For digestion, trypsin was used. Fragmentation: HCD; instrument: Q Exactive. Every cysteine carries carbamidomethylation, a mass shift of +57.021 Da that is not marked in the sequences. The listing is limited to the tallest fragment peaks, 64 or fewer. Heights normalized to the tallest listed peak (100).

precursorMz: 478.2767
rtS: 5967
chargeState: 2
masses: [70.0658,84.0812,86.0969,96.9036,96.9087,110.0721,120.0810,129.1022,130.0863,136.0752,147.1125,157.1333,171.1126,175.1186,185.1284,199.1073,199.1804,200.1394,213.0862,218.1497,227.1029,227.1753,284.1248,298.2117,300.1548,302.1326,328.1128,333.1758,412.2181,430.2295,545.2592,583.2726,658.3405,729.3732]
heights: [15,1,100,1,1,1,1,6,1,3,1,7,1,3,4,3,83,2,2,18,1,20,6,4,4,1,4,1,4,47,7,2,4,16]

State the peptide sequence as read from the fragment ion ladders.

The neutral mass calculated from the precursor m/z 478.2767 and charge 2+ is 954.539 Da.

y-ion ladder, read starting at the C-terminus, from H2O plus a proton (19.018):
y1 147.1125: +128.0947 = K
y2 218.1497: +71.0372 = A
y3 333.1758: +115.0261 = D
y4 430.2295: +97.0537 = P
y5 545.2592: +115.0297 = D
y6 658.3405: +113.0813 = L/I
y7 729.3732: +71.0327 = A
End of the y ladder to MH+: 226.17 = a mass that would fit L/I + L/I

b series, N-terminal end first, starting from the mass of a proton (1.007):
b2 227.1753: +226.1680 = a mass that would fit L/I + L/I
b3 298.2117: +71.0364 = A

Result: [226.1680 Da]ALDPDAK, incomplete where a mass is shown. I and L are not distinguished.

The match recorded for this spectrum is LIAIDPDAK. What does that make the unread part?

- LI: calculated 226.168, observed 226.1680
Total: 954.539 Da calculated, 954.539 Da from the precursor.

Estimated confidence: high
Identified fragments: 70.0658 is Imm-P, 84.0812 is Imm-K-NH3, 86.0969 is Imm-L/I, 129.1022 is y1-H2O+, 130.0863 is y1-NH3+, 147.1125 is y1+, 157.1333 is IA-CO internal, 185.1284 is IA internal, 199.1804 is a2+, 200.1394 is y2-H2O+, 213.0862 is DP internal, 218.1497 is y2+, 227.1753 is b2+, 284.1248 is PDA internal, 298.2117 is b3+, 300.1548 is AID internal, 328.1128 is DPD internal, 333.1758 is y3+, 412.2181 is y4-H2O+, 430.2295 is y4+, 545.2592 is y5+, 658.3405 is y6+, 729.3732 is y7+